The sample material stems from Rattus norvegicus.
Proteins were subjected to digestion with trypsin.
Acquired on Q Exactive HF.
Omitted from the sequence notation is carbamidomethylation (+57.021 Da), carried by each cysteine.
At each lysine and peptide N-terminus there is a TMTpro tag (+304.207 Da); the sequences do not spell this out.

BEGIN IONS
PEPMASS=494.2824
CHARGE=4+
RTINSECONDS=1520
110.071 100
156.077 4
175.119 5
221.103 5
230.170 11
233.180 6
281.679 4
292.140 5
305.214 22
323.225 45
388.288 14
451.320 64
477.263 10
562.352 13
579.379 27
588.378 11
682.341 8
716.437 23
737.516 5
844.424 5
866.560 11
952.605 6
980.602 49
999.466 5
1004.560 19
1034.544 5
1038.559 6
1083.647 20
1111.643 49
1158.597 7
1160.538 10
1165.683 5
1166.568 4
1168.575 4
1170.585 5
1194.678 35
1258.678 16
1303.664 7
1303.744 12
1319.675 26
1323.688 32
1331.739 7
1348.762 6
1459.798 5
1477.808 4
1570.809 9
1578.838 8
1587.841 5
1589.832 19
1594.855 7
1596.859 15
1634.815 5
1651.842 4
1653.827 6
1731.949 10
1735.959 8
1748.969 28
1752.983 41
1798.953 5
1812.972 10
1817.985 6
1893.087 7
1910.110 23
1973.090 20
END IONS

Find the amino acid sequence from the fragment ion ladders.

Precursor (4+) at m/z 494.2824: neutral mass 1973.100 Da.

Here is the y series, read from the C-terminus and starting from water plus a proton (19.018):
y1 451.320: +432.302 = K(+304.21)
y2 579.379: +128.059 = Q
y3 716.437: +137.058 = H
Spacing between the final y ion and MH+: 1257.67 = a gap, not read here

b ions in order from the N-terminus, measured from a proton (1.007):
b1 737.516: +736.509 = K(+304.21) with the terminal +304.21
b2 866.560: +129.044 = E
b3 980.602: +114.042 = N
b4 1111.643: +131.041 = M
b5 1258.678: +147.035 = M(+15.99)
Last b -> MH+ - H2O (whole peptide): 697.42 = a gap, not read here

KENMM(+15.99)HQK is the matched peptide, and its calculated mass is 1973.101 Da.

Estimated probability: 95%
Other contenders: KENM(+15.99)MHQK (5%)
Peak identities (best match): 110.071 H immonium, 281.679 y2-NH3++, 305.214 tag ion, 451.320 y1, 562.352 y2-NH3, 579.379 y2, 716.437 y3, 737.516 b1, 866.560 b2, 952.605 a3, 980.602 b3, 1083.647 a4, 1111.643 b4, 1194.678 b5-CH4SO, 1258.678 b5, 1331.739 b6-CH4SO, 1459.798 b7-CH4SO